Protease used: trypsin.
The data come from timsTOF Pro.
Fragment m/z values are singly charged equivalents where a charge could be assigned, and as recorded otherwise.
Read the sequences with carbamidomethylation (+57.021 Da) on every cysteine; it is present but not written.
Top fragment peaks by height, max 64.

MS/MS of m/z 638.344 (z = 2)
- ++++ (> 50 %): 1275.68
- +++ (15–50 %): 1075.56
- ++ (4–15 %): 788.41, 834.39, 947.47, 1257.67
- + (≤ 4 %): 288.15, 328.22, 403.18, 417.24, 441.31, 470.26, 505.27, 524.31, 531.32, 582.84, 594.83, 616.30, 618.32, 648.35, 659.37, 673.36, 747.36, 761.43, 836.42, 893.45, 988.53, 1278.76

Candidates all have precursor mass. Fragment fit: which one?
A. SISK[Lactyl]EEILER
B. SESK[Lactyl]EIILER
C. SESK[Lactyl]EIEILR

Selected: A, SISK[Lactyl]EEILER. Matching b and y ions: 7 for A, 2 for B and 1 for C.

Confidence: 90%
Fragment matches:
m/z 288.15: b3
m/z 417.24: y3
m/z 470.26: b4-H2O
m/z 594.83: y9 2+
m/z 659.37: y5
m/z 788.41: y6
m/z 988.53: y7
m/z 1075.56: y8
m/z 1275.68: precursor